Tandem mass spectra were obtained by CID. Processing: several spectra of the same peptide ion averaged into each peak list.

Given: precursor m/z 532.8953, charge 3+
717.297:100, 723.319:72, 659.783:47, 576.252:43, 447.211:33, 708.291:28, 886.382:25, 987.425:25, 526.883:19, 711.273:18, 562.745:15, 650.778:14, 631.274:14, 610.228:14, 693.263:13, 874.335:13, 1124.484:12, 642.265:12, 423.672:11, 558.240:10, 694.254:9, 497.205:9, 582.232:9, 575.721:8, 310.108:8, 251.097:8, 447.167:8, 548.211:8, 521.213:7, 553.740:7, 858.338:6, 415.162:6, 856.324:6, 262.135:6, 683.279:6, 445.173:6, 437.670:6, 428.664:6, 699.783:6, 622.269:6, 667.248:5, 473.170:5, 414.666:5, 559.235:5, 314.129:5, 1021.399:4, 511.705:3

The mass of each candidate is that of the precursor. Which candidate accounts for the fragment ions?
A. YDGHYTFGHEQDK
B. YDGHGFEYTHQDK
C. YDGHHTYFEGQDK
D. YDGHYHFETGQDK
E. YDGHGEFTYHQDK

Selected: C, YDGHHTYFEGQDK.

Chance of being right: 99%
Peak annotations:
262.135  y2
447.211  y4
576.252  y5
723.319  y6
886.382  y7
987.425  y8
1124.484  y9
562.745  y9²⁺
631.274  y10²⁺
659.783  y11²⁺
717.297  y12²⁺
473.170  b4
610.228  b5
711.273  b6
874.335  b7
437.670  b7²⁺
1021.399  b8
575.721  b9²⁺
558.240  y5-H2O
553.740  y9-H2O²⁺
622.269  y10-H2O²⁺
650.778  y11-H2O²⁺
708.291  y12-H2O²⁺
693.263  b6-H2O
856.324  b7-H2O
428.664  b7-H2O²⁺
251.097  a2
445.173  a4
582.232  a5
683.279  a6
526.883  precursor-H2O³⁺
310.108  internal-DGH
447.167  internal-DGHH
559.235  y5-H2O iso1